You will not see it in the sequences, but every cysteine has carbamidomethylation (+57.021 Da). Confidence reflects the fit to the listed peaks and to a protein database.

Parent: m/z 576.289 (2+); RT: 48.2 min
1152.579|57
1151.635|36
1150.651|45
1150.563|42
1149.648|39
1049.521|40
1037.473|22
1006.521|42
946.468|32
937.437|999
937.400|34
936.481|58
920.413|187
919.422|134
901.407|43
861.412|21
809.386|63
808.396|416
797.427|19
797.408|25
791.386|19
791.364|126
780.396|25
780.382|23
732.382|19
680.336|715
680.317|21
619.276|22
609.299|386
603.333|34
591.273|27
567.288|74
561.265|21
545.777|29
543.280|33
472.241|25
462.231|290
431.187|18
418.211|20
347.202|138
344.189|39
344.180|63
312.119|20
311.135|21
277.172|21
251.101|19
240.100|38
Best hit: TIEQAFDATR (confident)
Modified residues: none; Theoretical neutral mass: 1150.5619 Da; Intensity explained: 77%; Bonds covered: 6 of 9; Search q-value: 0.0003; Neutral mass: 1150.563 Da
What each peak is:
b3	344.180
y3	347.202
y4	462.231
b4	472.241
b5	543.280
parent-H2O²⁺	567.288
y5	609.299
y6	680.336
y7-NH3	791.364
y7	808.396
y8-H2O	919.422
y8-NH3	920.413
y8	937.437

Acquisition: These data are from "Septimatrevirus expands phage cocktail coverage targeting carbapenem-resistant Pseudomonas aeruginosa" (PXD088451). Proteins were proteolysed with trypsin. Acquisition was done on timsTOF HT.